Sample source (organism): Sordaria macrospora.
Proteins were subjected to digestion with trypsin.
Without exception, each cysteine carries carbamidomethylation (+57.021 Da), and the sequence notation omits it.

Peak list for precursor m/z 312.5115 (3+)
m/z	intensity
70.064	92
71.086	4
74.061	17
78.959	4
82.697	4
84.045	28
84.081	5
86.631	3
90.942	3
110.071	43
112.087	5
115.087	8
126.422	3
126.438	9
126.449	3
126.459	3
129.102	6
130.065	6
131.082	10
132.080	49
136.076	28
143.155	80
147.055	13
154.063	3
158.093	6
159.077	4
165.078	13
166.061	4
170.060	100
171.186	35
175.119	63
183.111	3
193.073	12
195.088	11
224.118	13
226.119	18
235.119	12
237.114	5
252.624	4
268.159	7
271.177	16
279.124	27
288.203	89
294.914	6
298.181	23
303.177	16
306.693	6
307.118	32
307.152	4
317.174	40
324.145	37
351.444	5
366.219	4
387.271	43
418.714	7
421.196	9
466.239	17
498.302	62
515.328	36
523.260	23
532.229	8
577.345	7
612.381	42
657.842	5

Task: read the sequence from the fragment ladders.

Taking the precursor at m/z 312.5115 with its charge of 3+, we get a neutral mass of 934.513 Da.

y series from the C-terminal end, starting value H2O + H+ (19.018):
y1 175.119: +156.101 = R
y2 288.203: +113.084 = L/I
y3 387.271: +99.068 = V
y4 515.328: +128.057 = Q
y5 612.381: +97.053 = P
From the final y ion to the full peptide (MH+): 323.14 = possibly H + W

Reading from the N-terminal end, the b series starts at a proton (1.007):
b2 324.145: +323.138 = possibly H + W
b3 421.196: +97.051 = P

Sequence with mass gaps: <gap 323.138>PQVLR. Read L as L or I.

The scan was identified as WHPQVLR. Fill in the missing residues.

WH accounts for the 323.138 gap (calc. 323.138).
Total: 934.514 Da calculated, 934.513 Da from the precursor.

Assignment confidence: very strong
Assignments:
mz,ion
70.06,Imm-P
84.05,Imm-Q-NH3
110.07,Imm-H
112.09,Imm-R-NH3
158.09,y1-NH3
175.12,y1
226.12,PQ internal
235.12,HP internal
271.18,y2-NH3
288.20,y2
298.18,y5-NH3++
306.69,y5++
324.15,b2
387.27,y3
421.20,b3
498.30,y4-NH3
515.33,y4
532.23,b4-NH3
612.38,y5